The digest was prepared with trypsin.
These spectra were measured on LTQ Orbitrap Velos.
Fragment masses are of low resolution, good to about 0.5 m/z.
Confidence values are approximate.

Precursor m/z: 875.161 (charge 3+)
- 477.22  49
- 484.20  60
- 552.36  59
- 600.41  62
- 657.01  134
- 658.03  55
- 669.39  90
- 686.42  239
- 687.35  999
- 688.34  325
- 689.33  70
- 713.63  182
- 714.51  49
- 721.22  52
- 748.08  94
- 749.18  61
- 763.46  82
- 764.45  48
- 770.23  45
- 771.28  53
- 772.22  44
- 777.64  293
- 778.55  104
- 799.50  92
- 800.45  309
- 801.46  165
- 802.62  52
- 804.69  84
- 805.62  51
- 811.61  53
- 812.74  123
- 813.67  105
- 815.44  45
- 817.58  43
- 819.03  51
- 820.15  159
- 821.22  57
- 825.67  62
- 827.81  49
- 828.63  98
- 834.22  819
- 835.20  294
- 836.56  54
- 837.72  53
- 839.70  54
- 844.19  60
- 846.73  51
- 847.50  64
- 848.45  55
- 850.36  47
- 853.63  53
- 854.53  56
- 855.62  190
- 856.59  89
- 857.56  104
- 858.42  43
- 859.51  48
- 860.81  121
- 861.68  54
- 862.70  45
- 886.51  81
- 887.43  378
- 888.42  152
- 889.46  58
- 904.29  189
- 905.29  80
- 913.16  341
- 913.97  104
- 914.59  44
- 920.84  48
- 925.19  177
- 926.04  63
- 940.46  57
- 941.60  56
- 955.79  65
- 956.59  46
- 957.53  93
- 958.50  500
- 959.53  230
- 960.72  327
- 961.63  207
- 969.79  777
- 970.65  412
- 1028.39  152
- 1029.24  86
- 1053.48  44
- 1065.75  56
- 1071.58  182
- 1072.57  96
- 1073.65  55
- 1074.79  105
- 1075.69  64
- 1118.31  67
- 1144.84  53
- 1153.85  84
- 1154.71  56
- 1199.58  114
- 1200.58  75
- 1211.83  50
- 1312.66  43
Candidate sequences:
  (pyro)-QKLPAHM(ox)VPVVLLQLASLPLSANGK (prob. 90%)
Modifications: cyclisation to pyroglutamate on the N-terminus and oxidation on M7 | Calculated monoisotopic mass: 2622.4931 Da | Explained intensity: 36% | Bond coverage: 11 of 24 | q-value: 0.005 | Order not shown by the fragments: Q1-V11, P19-L20, N23-K25
Peak identities: 686.42: y7, 799.50: y8, 886.51: y9, 957.53: y10, 1199.58: b11, 1312.66: b12, 713.63: b13^2, 777.64: b14^2, 834.22: b15^2, 913.16: b17^2, 969.79: b18^2, 1074.79: b20^2, 1118.31: b21^2, 1153.85: b22^2, 669.39: y7-17, 887.43: b8-17, 960.72: b18-18^2, 860.81: y17^2 or b16-18^2, 904.29: b8 or b17-18^2, 888.42: b8-17 isotope, 1200.58: b11 isotope